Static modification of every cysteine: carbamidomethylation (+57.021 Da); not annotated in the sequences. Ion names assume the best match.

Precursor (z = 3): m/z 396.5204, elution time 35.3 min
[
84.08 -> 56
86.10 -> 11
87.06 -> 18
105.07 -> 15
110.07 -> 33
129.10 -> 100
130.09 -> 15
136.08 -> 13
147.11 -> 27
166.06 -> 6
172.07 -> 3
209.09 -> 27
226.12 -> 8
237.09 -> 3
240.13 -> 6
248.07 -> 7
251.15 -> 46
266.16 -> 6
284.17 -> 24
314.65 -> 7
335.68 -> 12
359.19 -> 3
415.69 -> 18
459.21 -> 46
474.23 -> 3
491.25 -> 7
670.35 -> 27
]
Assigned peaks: 84.08 -> imm K-17, 86.10 -> imm L/I, 87.06 -> a1, 110.07 -> imm H, 129.10 -> y1-18, 130.09 -> y1-17, 147.11 -> y1, 172.07 -> b2, 248.07 -> internal-SC, 266.16 -> y2-18, 284.17 -> y2, 335.68 -> y6^2+, 415.69 -> y7^2+, 459.21 -> y8^2+, 670.35 -> y6
Putative peptide: NGVSCGSIEHK [50%] or NGVSCGSLEHK [50%]
The sequence fits with Ile and with Leu.
Measured neutral mass: 1186.539 Da

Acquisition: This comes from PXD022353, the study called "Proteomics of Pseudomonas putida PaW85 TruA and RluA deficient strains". Sample: Pseudomonas putida KT2440. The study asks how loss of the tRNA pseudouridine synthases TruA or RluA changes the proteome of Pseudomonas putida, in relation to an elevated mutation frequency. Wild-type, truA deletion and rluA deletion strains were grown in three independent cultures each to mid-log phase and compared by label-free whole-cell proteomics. Proteins were subjected to digestion with trypsin. Which instrument? LTQ Orbitrap XL.